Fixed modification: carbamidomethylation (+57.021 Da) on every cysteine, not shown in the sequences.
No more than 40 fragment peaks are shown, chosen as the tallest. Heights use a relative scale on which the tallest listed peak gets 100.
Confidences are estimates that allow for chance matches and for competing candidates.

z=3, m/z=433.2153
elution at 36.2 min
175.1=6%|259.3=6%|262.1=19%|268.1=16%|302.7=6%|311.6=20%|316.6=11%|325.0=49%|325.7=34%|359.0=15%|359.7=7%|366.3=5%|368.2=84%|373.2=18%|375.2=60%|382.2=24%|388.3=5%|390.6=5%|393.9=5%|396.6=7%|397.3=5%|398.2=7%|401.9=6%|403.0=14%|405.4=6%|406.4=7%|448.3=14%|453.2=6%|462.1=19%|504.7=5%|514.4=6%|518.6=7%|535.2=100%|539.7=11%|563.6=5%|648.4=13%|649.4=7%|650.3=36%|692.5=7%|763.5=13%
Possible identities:
#1 AGRDSYLCLSR, 0.99
Formula: C53H88N18O18S; Theoretical neutral mass: 1296.6245 Da; Bond coverage: 6 of 10; Precursor neutral mass: 1296.624 Da; Order not fixed by the main ion series: A1-S5
Identified fragments: 175.1: y1, 262.1: y2, 268.1: b3-NH3 or y4++, 316.6: b6-H2O++, 325.0: y5++, 325.7: b6++, 373.2: b7-H2O++, 375.2: y3, 382.2: b7++ or b4-H2O, 406.4: y6++, 453.2: b8-H2O++, 462.1: b8++, 535.2: y4, 648.4: y5, 649.4: y5 M+1, 650.3: b6, 763.5: b7

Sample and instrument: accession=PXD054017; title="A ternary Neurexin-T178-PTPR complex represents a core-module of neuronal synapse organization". The study covers Mus musculus and Rattus norvegicus. Experimental condition: material: brain membrane fraction; treatment: affinity purification with anti-RTN4R; method: Orbitrap Elite, CID top10. Digestion protease: trypsin. Fragments were measured at unit resolution, so match them within 0.5 m/z.